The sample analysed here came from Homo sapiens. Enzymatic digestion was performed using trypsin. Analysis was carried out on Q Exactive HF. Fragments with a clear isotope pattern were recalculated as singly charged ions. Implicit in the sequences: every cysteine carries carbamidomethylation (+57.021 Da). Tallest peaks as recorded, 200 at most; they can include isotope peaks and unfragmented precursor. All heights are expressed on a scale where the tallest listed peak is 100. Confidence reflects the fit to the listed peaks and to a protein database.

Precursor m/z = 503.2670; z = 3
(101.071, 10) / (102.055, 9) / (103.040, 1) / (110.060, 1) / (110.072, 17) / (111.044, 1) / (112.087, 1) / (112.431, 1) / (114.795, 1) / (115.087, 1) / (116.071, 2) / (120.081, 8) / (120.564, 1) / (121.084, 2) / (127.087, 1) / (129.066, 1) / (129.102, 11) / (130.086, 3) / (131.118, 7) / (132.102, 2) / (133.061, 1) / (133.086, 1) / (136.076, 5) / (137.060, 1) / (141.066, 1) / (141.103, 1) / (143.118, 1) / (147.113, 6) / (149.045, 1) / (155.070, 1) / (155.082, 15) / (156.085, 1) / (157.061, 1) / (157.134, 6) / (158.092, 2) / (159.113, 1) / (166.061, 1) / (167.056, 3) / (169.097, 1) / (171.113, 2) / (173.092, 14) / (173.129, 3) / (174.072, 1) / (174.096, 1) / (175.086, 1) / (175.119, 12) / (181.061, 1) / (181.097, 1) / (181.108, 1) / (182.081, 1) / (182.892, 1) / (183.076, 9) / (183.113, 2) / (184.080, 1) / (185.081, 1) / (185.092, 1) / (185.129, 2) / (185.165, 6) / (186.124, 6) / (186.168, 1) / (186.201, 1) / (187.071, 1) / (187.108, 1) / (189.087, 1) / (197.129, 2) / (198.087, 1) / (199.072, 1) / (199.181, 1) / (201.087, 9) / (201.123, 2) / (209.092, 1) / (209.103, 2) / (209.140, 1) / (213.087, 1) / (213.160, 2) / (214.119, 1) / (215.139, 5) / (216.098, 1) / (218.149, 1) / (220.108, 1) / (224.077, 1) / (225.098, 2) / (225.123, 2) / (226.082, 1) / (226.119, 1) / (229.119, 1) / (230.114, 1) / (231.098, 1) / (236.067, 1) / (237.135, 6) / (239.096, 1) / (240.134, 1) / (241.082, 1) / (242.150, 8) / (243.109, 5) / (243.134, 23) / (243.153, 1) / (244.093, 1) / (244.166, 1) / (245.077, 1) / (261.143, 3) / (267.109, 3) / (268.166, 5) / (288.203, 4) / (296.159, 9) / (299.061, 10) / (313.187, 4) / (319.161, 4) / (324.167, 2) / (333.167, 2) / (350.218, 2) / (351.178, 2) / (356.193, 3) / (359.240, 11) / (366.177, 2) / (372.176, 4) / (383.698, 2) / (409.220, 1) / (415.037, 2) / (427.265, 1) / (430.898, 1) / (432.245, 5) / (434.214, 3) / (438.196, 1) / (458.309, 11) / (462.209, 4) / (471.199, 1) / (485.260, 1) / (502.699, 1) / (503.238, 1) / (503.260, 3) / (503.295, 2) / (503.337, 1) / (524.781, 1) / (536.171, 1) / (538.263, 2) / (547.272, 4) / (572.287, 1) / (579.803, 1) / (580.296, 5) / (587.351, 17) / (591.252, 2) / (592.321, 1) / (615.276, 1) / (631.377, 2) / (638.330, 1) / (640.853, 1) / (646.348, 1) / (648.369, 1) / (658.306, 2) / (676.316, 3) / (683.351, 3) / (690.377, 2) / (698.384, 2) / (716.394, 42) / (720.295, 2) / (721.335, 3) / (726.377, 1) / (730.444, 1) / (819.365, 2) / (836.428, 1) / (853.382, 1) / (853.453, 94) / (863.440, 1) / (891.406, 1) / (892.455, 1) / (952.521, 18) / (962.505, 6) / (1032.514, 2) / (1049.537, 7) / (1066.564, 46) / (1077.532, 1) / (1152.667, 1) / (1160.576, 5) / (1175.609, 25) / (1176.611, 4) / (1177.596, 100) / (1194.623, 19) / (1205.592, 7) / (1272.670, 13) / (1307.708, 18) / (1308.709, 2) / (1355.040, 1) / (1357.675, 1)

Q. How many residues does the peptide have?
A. 13 residues.

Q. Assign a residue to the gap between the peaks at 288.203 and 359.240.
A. Gap of 71.037 observed, consistent with residue mass 71.037 for alanine (A).

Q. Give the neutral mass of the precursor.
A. 1506.779 Da, where the mass equals 3 times (m/z − 1.00728).

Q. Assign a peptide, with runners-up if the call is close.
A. EALQNVHEEVALR
Certainty: 0.99
Other contenders: n/a

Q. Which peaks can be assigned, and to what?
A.
| m/z | ion |
|---|---|
| 175.119 | y1 +R |
| 288.203 | y2 +L |
| 359.240 | y3 +A |
| 458.309 | y4 +V |
| 587.351 | y5 +E |
| 716.394 | y6 +E |
| 853.453 | y7 +H |
| 952.521 | y8 +V |
| 1066.564 | y9 +N |
| 1194.623 | y10 +Q |
| 1307.708 | y11 +L |
| 201.087 | b2 +EA |
| 158.092 | y1-17 |
| 698.384 | y6-18 |
| 836.428 | y7-17 |
| 1049.537 | y9-17 |
| 524.781 | y9-18^2+ |
| 1177.596 | y10-17 |
| 183.076 | b2-18 |
| 296.159 | b3-18 |
| 538.263 | b5-18 |
| 102.055 | a1 |
| 173.092 | a2 |
| 143.118 | internal-VA-28 |
| 157.134 | internal-AL-28 |
| 171.113 | internal-VA |
| 185.129 | internal-AL |
| 186.124 | internal-NV-28 |
| 201.123 | internal-EV-28 |
| 209.140 | internal-VH-28 |
| 214.119 | internal-NV |
| 229.119 | internal-EV |
| 237.135 | internal-VH |
| 242.150 | internal-LQ |
| 243.109 | internal-QN |
| 267.109 | internal-HE |
| 313.187 | internal-ALQ |
| 351.178 | internal-NVH |
| 356.193 | internal-LQN |
| 366.177 | internal-VHE |
| 101.071 | Imm-Q |
| 110.072 | Imm-H |
| 112.087 | Imm-R-17 |
| 174.096 | a2 isotope |
| 184.080 | b2-18 isotope |
| 243.153 | internal-LQ isotope |
| 1308.709 | y11 isotope |

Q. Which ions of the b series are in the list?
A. b2.

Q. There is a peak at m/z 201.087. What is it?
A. m/z 201.087 is identified as b2, representing the first 2 residues (EA), charge 1+.

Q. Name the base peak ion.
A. The peak at m/z 1177.596 comes from y10-17, that is, the last 10 residues (QNVHEEVALR), charge 1+ after loss of ammonia.

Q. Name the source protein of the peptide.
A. Arsenite methyltransferase (AS3MT, Q9HBK9), residues 45 to 57.